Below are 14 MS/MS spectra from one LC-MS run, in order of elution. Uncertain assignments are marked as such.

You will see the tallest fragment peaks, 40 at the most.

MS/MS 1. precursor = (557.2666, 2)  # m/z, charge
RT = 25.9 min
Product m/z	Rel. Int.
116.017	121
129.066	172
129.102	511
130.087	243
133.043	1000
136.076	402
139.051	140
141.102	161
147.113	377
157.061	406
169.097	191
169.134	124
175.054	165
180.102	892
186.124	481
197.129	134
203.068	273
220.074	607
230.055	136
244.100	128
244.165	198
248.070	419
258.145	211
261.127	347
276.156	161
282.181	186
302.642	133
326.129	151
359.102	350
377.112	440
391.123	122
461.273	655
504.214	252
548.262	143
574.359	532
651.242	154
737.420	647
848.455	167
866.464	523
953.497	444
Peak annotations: y1-H2O at 129.102; y1-NH3 at 130.087; a1 at 133.043; immonium Y at 136.076; y1 at 147.113; a2 at 220.074; b2 at 248.070; y2-H2O at 258.145; y2 at 276.156; b3-H2O at 359.102; b3 at 377.112; y3 at 461.273; parent-H2O++ at 548.262; y4 at 574.359; y5 at 737.420; y6-H2O at 848.455; y6 at 866.464; y7 at 953.497
Proposed sequence: C(cam)SEYLK(cam)EK (confidence 0.75); alternatively another sequence or form (confidence 0.25)
Observed mass: 1112.519 Da

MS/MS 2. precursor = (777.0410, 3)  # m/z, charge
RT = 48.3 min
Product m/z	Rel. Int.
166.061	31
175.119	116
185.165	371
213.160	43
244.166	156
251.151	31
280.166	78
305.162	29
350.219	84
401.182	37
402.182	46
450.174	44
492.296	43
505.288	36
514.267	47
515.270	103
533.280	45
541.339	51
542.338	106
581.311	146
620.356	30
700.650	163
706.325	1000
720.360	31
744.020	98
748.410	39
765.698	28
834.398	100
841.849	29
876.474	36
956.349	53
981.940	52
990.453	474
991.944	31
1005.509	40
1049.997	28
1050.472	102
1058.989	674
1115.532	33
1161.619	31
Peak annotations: y1 at 175.119; a2 at 185.165; b2 at 213.160; internal IH at 251.151; y2-NH3 at 305.162; b3 at 350.219; internal DRE at 401.182; internal HD(-h2o)SQ at 450.174; y4 at 492.296; y9++ at 581.311; y5 at 620.356; y17+++ at 706.325; y11++ at 720.360; y18+++ at 744.020; y6 at 748.410; y13++ at 834.398; y7 at 876.474; y16-NH3++ at 981.940; y16++ at 990.453; y8 at 1005.509; y17-NH3++ at 1050.472; y17++ at 1058.989; y18++ at 1115.532; y9 at 1161.619
Proposed sequence: VIHD(-h2o)SQNNYDREQQQGLFR (confidence 0.55); alternatively VIHDS(-h2o)QNNYDREQQQGLFR (confidence 0.35)
Positional isomers that this scan does not fully resolve.
Protein match: Vitellogenin (VG, Q27309)
Protein's organism: Bombyx mori
Observed mass: 2328.101 Da

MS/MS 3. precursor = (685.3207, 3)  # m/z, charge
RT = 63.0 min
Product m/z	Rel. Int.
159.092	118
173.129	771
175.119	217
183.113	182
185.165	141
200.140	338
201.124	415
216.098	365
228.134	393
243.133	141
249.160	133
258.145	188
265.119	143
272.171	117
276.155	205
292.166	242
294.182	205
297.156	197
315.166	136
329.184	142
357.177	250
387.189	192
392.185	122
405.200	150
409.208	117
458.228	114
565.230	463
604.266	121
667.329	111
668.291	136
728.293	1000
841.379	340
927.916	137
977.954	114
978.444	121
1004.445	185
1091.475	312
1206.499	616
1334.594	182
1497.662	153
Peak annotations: a2 at 173.129; b2-H2O at 183.113; internal NL-CO at 200.140; b2 at 201.124; internal TN at 216.098; internal NL at 228.134; internal LE at 243.133; y2-H2O at 258.145; y2 at 276.155; internal YK at 292.166; b3-H2O at 297.156; b3 at 315.166; internal TNL at 329.184; internal NLE at 357.177; y3-H2O at 387.189; y3 at 405.200; internal TNLE at 458.228; y4 at 565.230; y5 at 728.293; y6 at 841.379; y15++ at 977.954; y7 at 1004.445; y8 at 1091.475; y9 at 1206.499; y10 at 1334.594; y11 at 1497.662
Proposed sequence: VTNLEYKN(deam)SYIYC(cam)EEK (confidence 0.99)
Modifications: deamidation on N8 and carbamidomethylation on C13
Precursor error: +2.6 ppm
Intensity explained: 80%
Observed mass: 2052.940 Da
Residues whose order the peaks leave open: L4-E5, E15-K16

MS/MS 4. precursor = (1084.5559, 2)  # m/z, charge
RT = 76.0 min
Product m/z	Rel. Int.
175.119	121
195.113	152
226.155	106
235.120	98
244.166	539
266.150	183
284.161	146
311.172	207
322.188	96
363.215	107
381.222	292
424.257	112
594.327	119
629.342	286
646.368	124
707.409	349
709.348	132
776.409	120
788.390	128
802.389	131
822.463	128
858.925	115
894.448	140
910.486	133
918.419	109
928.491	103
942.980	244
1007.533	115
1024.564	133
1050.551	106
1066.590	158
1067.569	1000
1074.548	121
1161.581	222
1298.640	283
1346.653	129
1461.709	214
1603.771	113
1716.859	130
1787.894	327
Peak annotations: b2-H2O at 195.113; y2-H2O at 226.155; internal HP at 235.120; y2 at 244.166; b3-H2O at 266.150; b3 at 284.161; internal PVN at 311.172; internal LAH at 322.188; y3-H2O at 363.215; y3 at 381.222; internal PVNL at 424.257; b6 at 594.327; b7 at 707.409; b13++ at 709.348; b14++ at 802.389; y7 at 822.463; b15++ at 858.925; b16++ at 894.448; y16++ at 942.980; b9 at 1007.533; y9 at 1074.548; y10 at 1161.581; y11 at 1298.640; b12 at 1346.653; y12 at 1461.709; b14 at 1603.771; b15 at 1716.859; b16 at 1787.894
Proposed sequence: (+26)-VSAPVNLYHSHDAWLAHPK (confidence 0.85); alternatively another sequence or form (confidence 0.15)
Modifications: an acetaldehyde adduct on the N-terminus
Precursor error: +0.4 ppm
Intensity explained: 67%
Protein match: Egg-specific protein (693022, Q17219)
Protein's organism: Bombyx mori
Observed mass: 2167.097 Da
Residues whose order the peaks leave open: V1-A3, P4-N6, H11-D12, P18-K19

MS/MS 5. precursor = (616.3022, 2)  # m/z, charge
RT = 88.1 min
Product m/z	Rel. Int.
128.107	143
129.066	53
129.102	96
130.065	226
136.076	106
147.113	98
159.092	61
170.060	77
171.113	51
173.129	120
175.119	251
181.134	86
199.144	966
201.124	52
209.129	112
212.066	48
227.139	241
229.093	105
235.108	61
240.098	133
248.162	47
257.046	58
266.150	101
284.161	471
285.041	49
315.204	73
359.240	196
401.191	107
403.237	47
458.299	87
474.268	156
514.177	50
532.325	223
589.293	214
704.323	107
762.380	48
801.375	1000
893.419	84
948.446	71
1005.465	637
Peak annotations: internal IG at 171.113; y1 at 175.119; a2 at 199.144; b2-H2O at 209.129; b2 at 227.139; b3-H2O at 266.150; b3 at 284.161; y3 at 359.240; y7++ at 401.191; y4 at 474.268; internal PDDDA at 514.177; y5 at 589.293; y6 at 704.323; y7 at 801.375; y8 at 948.446; y9 at 1005.465
Proposed sequence: (ac)-AIGFPDDDAIR (confidence 0.80); alternatively another sequence or form (confidence 0.20)
Observed mass: 1230.590 Da

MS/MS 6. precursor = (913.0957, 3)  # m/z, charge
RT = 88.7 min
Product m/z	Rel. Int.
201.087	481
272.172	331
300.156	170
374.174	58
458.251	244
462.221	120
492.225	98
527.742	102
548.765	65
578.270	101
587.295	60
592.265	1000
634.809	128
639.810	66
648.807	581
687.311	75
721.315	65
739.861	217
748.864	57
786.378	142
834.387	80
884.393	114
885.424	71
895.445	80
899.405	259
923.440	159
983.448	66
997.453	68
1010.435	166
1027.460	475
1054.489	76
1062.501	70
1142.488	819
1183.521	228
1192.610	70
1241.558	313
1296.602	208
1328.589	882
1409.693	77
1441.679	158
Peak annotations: b2 at 201.087; y2 at 272.172; b3 at 300.156; internal MEL at 374.174; y3 at 458.251; b8++ at 462.221; b9++ at 527.742; y4 at 587.295; b10++ at 592.265; b11++ at 648.807; b6 at 687.311; b13-H2O++ at 739.861; b13++ at 748.864; b7 at 786.378; a8 at 895.445; y8 at 899.405; b8 at 923.440; y9-NH3 at 1010.435; y9 at 1027.460; b9 at 1054.489; y10 at 1142.488; b10 at 1183.521; y11 at 1241.558; b11 at 1296.602; y12 at 1328.589; b12 at 1409.693; y13 at 1441.679
Proposed sequence: AEVYSHVHMELISVDQD(-h2o)SGAEWPR (confidence 0.50); alternatively AEVYSHVHMELISVDQDS(-h2o)GAEWPR (confidence 0.35); alternatively another sequence or form (confidence 0.15)
Positional isomers that this scan does not fully resolve.
Observed mass: 2736.265 Da

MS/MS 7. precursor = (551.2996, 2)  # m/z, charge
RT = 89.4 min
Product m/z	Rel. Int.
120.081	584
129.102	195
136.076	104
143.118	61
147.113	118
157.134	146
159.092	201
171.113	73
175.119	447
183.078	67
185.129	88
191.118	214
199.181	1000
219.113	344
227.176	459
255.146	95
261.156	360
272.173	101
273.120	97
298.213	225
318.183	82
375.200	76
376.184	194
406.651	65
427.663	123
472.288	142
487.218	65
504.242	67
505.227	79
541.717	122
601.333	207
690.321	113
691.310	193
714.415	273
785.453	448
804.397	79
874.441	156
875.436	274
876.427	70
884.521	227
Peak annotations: y1-H2O at 129.102; y1 at 147.113; internal IA-CO at 157.134; immonium W at 159.092; internal IA at 185.129; a2 at 199.181; b2 at 227.176; y2 at 261.156; b3 at 298.213; y3 at 376.184; y4-H2O at 487.218; y4 at 505.227; y5 at 691.310; y6 at 804.397; y7 at 875.436
Proposed sequence: LIALWEN(deam)NK (confidence 0.95)
Modifications: deamidation on N7
Precursor error: -1.8 ppm
Intensity explained: 46%
Observed mass: 1100.585 Da
Residues whose order the peaks leave open: none

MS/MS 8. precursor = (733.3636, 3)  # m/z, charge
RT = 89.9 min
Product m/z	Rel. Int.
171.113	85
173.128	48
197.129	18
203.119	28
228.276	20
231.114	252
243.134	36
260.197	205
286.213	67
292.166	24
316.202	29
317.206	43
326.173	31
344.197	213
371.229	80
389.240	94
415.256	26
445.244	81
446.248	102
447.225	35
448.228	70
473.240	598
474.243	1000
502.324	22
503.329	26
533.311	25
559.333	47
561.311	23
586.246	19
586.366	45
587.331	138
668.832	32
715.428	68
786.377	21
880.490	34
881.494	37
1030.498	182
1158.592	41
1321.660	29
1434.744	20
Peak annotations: b2 at 171.113; y8 at 786.377; y10 at 1030.498; y11 at 1158.592; y12 at 1321.660; y13 at 1434.744
Proposed sequence: VAATEEYLYKPFSIGEN(-nh3)GAR (confidence 0.35); alternatively another sequence or form (confidence 0.65)
Observed mass: 2197.069 Da

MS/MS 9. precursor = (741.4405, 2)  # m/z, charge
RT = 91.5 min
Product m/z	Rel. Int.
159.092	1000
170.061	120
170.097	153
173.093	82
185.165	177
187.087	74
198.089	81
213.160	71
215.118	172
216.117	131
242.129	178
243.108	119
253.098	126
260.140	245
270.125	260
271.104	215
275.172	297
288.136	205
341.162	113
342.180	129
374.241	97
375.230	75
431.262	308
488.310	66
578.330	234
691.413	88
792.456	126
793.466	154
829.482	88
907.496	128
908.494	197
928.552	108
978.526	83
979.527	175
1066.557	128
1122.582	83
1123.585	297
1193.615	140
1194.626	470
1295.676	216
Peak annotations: a2 at 185.165; b2 at 213.160; y3 at 375.230; y4 at 488.310; y7 at 829.482; y8 at 928.552
Proposed sequence: IVQNVVNNLIIDK (confidence 0.85); alternatively another sequence or form (confidence 0.15)
Modifications: none
Precursor error: +3.5 ppm
Intensity explained: 8%
Observed mass: 1480.866 Da
Cleavage: one end was not made by the enzyme
Residues whose order the peaks leave open: I1-V2, Q3-V5, N7-L9, I11-K13

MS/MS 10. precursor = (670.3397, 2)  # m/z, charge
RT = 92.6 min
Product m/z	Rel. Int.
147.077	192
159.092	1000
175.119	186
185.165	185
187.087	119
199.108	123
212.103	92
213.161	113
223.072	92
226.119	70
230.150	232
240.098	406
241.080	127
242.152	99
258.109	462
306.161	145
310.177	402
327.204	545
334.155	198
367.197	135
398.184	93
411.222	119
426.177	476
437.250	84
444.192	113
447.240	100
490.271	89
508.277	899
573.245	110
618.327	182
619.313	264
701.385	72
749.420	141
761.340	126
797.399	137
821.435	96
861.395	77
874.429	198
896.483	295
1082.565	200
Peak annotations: immonium W at 159.092; internal PT at 199.108; internal QP at 226.119; internal TK at 230.150; b2-H2O at 240.098; b2-NH3 at 241.080; internal LQ at 242.152; b2 at 258.109; internal WF-CO at 306.161; y2 at 310.177; internal PTK at 327.204; internal WF at 334.155; y3 at 411.222; b3-H2O at 426.177; b3 at 444.192; internal WFL at 447.240; y4-H2O at 490.271; y4 at 508.277; b4-H2O at 573.245; y5-H2O at 618.327; y5-NH3 at 619.313; y6 at 749.420; y7 at 896.483; y8 at 1082.565
Proposed sequence: EQWFLQPTKY (confidence 0.99)
Modifications: none
Precursor error: +3.0 ppm
Intensity explained: 77%
Observed mass: 1338.665 Da
Cleavage: one end was not made by the enzyme
Residues whose order the peaks leave open: E1-Q2, L5-Q6, K9-Y10

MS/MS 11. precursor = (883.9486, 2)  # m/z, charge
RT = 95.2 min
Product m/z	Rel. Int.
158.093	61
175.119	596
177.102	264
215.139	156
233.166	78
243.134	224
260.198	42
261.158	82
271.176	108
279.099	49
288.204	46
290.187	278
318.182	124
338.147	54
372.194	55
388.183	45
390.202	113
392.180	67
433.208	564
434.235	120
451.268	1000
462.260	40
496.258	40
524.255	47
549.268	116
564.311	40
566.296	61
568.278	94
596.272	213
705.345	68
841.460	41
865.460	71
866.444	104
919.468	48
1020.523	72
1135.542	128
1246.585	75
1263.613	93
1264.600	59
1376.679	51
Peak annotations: a2 at 215.139; b2 at 243.134; y2 at 260.198; b3-H2O at 372.194; b3 at 390.202; y4 at 462.260; y10++ at 568.278; y6 at 705.345; y8 at 919.468; y9 at 1020.523; y10 at 1135.542; y11-NH3 at 1246.585; y11 at 1263.613; y12 at 1376.679
Proposed sequence: ELFLQDTTLNESDLK as its M+1 isotope (confidence 0.99)
Modifications: none
Intensity explained: 23%
Protein match: RWD domain-containing protein (101745778, A0A8R2DMR8)
Protein's organism: Bombyx mori
Observed mass: 1765.883 Da (M+1 peak)
Residues whose order the peaks leave open: E1-L2, T8-L9, N10-E11, S12-D13, L14-K15

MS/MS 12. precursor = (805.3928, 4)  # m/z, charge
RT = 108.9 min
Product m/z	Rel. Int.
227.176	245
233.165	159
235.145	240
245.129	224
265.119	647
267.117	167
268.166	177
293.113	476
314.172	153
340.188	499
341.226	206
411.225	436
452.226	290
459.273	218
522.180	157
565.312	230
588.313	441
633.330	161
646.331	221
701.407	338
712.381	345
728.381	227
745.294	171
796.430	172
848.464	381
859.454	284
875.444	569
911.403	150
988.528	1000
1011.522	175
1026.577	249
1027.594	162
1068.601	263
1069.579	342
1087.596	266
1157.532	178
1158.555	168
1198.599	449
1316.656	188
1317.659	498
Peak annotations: y4 at 459.273; y5 at 588.313; y6 at 701.407; y7 at 848.464; b9-H2O at 911.403; y8 at 1011.522; b11 at 1157.532
Proposed sequence: HVGYENAGTVEFLLDDKGN(deam)FYFIEVNAR (confidence 0.40); alternatively HVGYENAGTVEFLLDDKGNFYFIEVNAR as its M+1 isotope (confidence 0.15); alternatively another sequence or form (confidence 0.45)
Deamidation and a 13C precursor both add about 1 Da.
Observed mass: 3217.542 Da

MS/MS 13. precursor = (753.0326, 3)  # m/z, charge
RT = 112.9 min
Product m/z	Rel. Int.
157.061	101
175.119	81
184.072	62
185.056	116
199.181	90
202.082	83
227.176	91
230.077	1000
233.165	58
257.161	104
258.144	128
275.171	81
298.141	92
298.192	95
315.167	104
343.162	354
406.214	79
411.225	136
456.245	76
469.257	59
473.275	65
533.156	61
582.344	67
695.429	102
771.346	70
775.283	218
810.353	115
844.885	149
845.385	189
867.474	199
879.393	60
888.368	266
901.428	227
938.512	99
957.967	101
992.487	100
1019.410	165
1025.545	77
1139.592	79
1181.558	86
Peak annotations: internal LL-CO at 199.181; a2 at 202.082; internal LL at 227.176; b2 at 230.077; y2-H2O at 257.161; y2-NH3 at 258.144; y2 at 275.171; a3 at 315.167; b3 at 343.162; y3 at 406.214; b4 at 456.245; y12++ at 771.346; y6 at 810.353; y13++ at 844.885; y13++ 13C at 845.385; y14++ at 901.428; y15++ at 957.967
Proposed sequence: N(deam)NLLLFFDRPSEPC(cam)FMQK (confidence 0.55); alternatively NN(deam)LLLFFDRPSEPC(cam)FMQK (confidence 0.35)
Positional isomers that this scan does not fully resolve.
Observed mass: 2256.076 Da

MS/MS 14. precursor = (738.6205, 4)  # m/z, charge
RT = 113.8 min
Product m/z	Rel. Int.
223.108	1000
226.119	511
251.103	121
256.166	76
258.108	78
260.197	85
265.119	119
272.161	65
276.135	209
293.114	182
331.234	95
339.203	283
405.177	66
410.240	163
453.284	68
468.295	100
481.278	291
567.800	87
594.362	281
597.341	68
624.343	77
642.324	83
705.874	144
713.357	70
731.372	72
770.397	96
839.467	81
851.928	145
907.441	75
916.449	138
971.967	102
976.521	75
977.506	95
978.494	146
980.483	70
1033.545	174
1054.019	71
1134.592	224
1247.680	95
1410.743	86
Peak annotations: a2 at 223.108; internal PQ at 226.119; b2 at 251.103; internal LAA at 256.166; internal QE at 258.108; y2 at 260.197; internal EY-CO at 265.119; internal LTG at 272.161; internal FQ at 276.135; internal EY at 293.114; y3 at 331.234; internal PQL at 339.203; internal FQE at 405.177; internal PQLA at 410.240; y4 at 468.295; internal PQLAA at 481.278; y10++ at 567.800; internal PQLAAI at 594.362; y5 at 597.341; y11++ at 624.343; b6-H2O at 642.324; y12++ at 705.874; b7-H2O at 713.357; b7 at 731.372; y13++ at 770.397; y7 at 839.467; y14++ at 851.928; y15-H2O++ at 907.441; y15++ at 916.449; y16-NH3++ at 971.967; y8 at 976.521; y16++ at 980.483; y9 at 1033.545; y17++ at 1054.019; y10 at 1134.592; y11 at 1247.680; y12 at 1410.743
Proposed sequence: SYPQLAAIFQEYEYLTGHEIEHAIK as its M+1 isotope (confidence 0.99)
Modifications: none
Intensity explained: 95%
Protein match: Annexin (Anxb13, Q8WPH0)
Protein's organism: Bombyx mori
Observed mass: 2950.453 Da (M+1 peak)
Residues whose order the peaks leave open: S1-Y2, P3-A7, E19-I20, I24-K25

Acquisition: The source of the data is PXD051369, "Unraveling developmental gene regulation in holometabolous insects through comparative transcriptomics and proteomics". Species sampled: Bombyx mori. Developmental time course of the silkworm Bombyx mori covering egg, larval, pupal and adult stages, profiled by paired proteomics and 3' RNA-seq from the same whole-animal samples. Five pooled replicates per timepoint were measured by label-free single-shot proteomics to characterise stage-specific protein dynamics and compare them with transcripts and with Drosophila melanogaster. Experimental condition: material: whole animal; time: egg, freshly laid (white); stage: egg. Protease: trypsin. Measured on Orbitrap Exploris 480 (HCD).